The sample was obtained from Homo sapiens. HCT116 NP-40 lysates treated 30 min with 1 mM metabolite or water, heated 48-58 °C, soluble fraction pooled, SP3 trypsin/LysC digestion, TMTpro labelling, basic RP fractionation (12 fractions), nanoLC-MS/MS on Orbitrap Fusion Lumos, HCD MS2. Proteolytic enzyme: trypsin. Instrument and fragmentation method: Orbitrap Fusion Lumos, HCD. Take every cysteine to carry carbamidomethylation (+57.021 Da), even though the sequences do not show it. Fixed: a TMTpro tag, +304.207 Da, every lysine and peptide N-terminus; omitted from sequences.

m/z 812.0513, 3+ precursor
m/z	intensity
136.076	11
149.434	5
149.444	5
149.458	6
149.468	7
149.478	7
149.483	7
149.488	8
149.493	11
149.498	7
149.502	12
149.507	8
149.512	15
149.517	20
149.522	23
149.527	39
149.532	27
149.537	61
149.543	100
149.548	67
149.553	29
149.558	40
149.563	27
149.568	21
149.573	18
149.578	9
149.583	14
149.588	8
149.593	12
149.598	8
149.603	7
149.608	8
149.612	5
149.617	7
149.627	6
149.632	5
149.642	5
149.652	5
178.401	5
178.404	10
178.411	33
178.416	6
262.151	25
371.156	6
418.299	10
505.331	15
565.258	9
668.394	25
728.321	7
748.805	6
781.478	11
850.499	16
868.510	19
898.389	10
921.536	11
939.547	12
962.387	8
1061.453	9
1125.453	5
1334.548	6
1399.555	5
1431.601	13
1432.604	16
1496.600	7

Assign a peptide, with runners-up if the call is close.
LSYLSAPGSEYSM(+15.99)YSTDSR, 99%

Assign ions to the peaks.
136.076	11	immonium Y
149.434	5	unknown
149.444	5	unknown
149.458	6	unknown
149.468	7	unknown
149.478	7	unknown
149.483	7	unknown
149.488	8	unknown
149.493	11	unknown
149.498	7	unknown
149.502	12	unknown
149.507	8	unknown
149.512	15	unknown
149.517	20	unknown
149.522	23	unknown
149.527	39	unknown
149.532	27	unknown
149.537	61	unknown
149.543	100	unknown
149.548	67	unknown
149.553	29	unknown
149.558	40	unknown
149.563	27	unknown
149.568	21	unknown
149.573	18	unknown
149.578	9	unknown
149.583	14	unknown
149.588	8	unknown
149.593	12	unknown
149.598	8	unknown
149.603	7	unknown
149.608	8	unknown
149.612	5	unknown
149.617	7	unknown
149.627	6	unknown
149.632	5	unknown
149.642	5	unknown
149.652	5	unknown
178.401	5	unknown
178.404	10	unknown
178.411	33	unknown
178.416	6	unknown
262.151	25	y2
371.156	6	unknown
418.299	10	b1
505.331	15	b2
565.258	9	y5
668.394	25	b3
728.321	7	y6
748.805	6	unknown
781.478	11	b4
850.499	16	b5-H2O
868.510	19	b5
898.389	10	y8-CH4SO
921.536	11	b6-H2O
939.547	12	b6
962.387	8	y8
1061.453	9	y9-CH4SO
1125.453	5	y9
1334.548	6	y12-CH4SO
1399.555	5	unknown
1431.601	13	y13-CH4SO
1432.604	16	y13-CH4SO iso1
1496.600	7	unknown

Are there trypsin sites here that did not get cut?
No missed cleavages.

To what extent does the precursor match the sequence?
Theoretical m/z 812.0516; mass error -0.4 ppm.

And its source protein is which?
Tight junction protein 1 (TJP1, Q07157), residues 820 to 838.